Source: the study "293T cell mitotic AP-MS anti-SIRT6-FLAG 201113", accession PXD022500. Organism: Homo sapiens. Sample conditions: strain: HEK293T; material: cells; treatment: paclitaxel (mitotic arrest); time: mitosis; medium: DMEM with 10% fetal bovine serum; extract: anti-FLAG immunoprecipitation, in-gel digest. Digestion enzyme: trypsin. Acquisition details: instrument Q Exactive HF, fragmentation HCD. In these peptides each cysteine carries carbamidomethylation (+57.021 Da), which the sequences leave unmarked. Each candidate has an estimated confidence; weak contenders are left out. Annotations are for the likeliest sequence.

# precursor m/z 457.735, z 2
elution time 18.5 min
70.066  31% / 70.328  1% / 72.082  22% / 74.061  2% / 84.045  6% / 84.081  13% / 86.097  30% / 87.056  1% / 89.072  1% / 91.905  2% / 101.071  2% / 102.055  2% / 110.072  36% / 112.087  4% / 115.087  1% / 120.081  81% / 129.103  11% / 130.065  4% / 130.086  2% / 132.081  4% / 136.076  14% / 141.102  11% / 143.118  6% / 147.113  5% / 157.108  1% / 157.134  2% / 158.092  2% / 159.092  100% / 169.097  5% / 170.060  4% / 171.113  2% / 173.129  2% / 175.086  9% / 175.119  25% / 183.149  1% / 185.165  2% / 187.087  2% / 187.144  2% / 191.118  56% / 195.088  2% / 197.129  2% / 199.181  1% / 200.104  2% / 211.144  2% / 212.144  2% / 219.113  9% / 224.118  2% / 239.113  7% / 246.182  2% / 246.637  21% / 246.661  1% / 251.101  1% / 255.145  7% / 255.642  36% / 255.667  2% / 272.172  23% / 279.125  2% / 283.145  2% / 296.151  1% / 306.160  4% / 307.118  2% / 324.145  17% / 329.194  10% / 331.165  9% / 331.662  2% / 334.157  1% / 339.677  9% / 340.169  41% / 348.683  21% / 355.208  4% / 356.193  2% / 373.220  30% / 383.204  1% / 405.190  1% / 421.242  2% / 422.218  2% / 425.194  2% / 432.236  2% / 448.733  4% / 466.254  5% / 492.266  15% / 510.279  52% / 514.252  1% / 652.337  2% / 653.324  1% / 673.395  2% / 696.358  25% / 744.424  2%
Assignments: 175.119 y1 +R | 272.172 y2 +P | 373.220 y3 +T | 510.279 y4 +H | 255.642 y4^2 | 696.358 y5 +W | 348.683 y5^2 | 422.218 y6^2 +F | 219.113 b2 +AF | 405.190 b3 +W | 157.108 y1-H2O | 158.092 y1-NH3 | 255.145 y2-NH3 | 355.208 y3-H2O | 356.193 y3-NH3 | 492.266 y4-H2O | 246.637 y4-H2O^2 | 339.677 y5-H2O^2 | 340.169 y5-NH3^2 | 191.118 a2 | 448.733 precursor-H2O^2 | 239.113 int HT | 296.151 int WH-CO | 306.160 int FW-CO | 324.145 int WH | 334.157 int FW | 425.194 int WHT | 70.066 imm P | 74.061 imm T | 110.072 imm H | 112.087 imm R-NH3 | 120.081 imm F | 159.092 imm W
Proposed peptide: AFWHTPR (confident)
Modified residues: none
Matched intensity: 74%
Cleavages seen: 6 of 6
Source protein: Coiled-coil domain-containing protein 8 (CCDC8, Q9H0W5)
Species: Homo sapiens
Order taken from the database: none